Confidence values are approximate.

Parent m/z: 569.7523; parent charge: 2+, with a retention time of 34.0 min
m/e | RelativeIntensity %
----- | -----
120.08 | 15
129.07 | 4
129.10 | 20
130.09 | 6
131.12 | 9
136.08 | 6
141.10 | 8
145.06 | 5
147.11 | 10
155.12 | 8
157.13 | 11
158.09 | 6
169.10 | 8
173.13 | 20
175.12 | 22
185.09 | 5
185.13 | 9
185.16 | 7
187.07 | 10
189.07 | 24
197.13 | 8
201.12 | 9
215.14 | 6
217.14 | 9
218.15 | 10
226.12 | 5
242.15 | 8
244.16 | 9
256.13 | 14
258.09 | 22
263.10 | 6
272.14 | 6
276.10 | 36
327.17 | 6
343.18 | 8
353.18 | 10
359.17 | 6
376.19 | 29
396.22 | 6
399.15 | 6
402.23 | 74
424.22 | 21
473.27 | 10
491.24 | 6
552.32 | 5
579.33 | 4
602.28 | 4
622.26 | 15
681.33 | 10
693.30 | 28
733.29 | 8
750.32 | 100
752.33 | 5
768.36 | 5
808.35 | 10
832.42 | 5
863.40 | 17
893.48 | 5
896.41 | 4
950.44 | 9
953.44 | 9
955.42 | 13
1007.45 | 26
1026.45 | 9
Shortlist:
1. MGSIGAMDSNR (prob. 0.99)
Molecular formula: C43H75N15O17S2
Precursor mass error: -0.6 ppm
Backbone bonds with an ion: 8 of 10
Species: Cupriavidus metallidurans
Interpreted peaks:
129.07,internal GA
145.06,internal GS
158.09,y1-NH3
173.13,internal SI-CO
175.12,y1
189.07,b2
201.12,internal SI
242.15,internal IGA
258.09,b3-H2O
272.14,y2-NH3
276.10,b3
359.17,y3-NH3
376.19,y3
622.26,y5
693.30,y6
733.29,y7-NH3
750.32,y7
863.40,y8
950.44,y9
1007.45,y10

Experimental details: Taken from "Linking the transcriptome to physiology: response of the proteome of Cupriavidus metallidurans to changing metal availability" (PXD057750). The sample was sourced from Cupriavidus metallidurans CH34. Experimental condition: medium: Tris-buffered mineral salt medium with sodium gluconate. Proteins were cut into peptides with trypsin. Measured on Orbitrap Exploris 480 (HCD).